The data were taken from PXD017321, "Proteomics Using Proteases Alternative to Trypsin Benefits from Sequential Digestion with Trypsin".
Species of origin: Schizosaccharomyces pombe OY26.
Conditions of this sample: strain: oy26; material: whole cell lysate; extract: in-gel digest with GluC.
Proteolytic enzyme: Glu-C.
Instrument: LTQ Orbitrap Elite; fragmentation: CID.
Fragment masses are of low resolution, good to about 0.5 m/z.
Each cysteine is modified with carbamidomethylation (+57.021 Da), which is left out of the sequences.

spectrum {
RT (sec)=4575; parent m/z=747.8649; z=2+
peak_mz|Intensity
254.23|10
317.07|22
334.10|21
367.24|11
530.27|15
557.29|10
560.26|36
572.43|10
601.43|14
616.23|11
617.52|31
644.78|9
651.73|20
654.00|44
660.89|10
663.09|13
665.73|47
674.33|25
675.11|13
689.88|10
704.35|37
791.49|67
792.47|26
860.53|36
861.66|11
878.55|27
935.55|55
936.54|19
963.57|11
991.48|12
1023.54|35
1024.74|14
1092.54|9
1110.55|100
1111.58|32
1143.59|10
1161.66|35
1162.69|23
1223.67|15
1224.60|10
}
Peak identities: 334.10 [y2]; 560.26 [y4]; 704.35 [y6]; 860.53 [y7]; 1023.54 [y8]; 1110.55 [y9]; 1223.67 [y10]; 663.09 [y11²⁺]; 791.49 [b7]; 878.55 [b8]; 935.55 [b9]; 1161.66 [b11]; 1092.54 [y9-H2O]; 654.00 [y11-H2O²⁺]; 254.23 [b3-H2O]; 367.24 [b4-H2O]; 1143.59 [b11-H2O]; 792.47 [b7+i]; 861.66 [y7+i]; 936.54 [b9+i]; 1111.58 [y9+i]; 1162.69 [b11+i]; 1224.60 [y10+i]
ID: VATISYRSGPEWE
Confidence: confident, 99%
Mass error: +0.1 ppm
Intensity explained: 71%
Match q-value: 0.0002
Protein match: Serine O-succinyltransferase (cys2, Q10341)
Position in protein: 292-304